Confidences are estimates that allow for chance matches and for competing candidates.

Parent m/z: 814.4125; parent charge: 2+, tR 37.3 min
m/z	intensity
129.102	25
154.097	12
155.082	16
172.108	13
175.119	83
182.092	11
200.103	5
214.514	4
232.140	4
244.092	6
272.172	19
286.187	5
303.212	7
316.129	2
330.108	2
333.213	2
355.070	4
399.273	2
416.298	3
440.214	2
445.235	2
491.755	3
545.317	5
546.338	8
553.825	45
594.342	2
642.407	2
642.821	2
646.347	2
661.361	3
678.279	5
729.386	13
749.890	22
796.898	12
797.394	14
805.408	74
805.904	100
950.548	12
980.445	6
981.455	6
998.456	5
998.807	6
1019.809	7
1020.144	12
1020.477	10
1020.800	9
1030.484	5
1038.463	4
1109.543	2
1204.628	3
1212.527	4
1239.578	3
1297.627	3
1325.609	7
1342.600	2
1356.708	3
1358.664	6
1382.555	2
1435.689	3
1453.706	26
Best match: ENYDRGYSNLLKR
Reliability: 99%
Theoretical neutral mass: 1626.8114 Da; Matched intensity: 59%; Backbone bonds with an ion: 7 of 12; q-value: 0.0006; From protein: Probable ATP-dependent RNA helicase DDX5 (Ddx5, Q61656); Taxon: Mus musculus; Residues the ladder does not order: Y3-D4, G6-L10
What each peak is: 175.119 y1, 303.212 y2, 416.298 y3, 950.548 y8, 553.825 y9++, 749.890 y12++, 244.092 b2, 678.279 b5, 1212.527 b10, 1325.609 b11, 1453.706 b12, 286.187 y2-NH3, 399.273 y3-NH3, 545.317 y9-NH3++, 1435.689 b12-H2O, 805.408 precursor-H2O++, 805.904 precursor-NH3++

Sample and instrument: Source species: Mus musculus. Recorded for this sample: material: nuclear extract; extract: GFP-trap immunoprecipitate. The peptides result from digestion with trypsin. MS/MS on Q Exactive HF-X, fragmentation by HCD.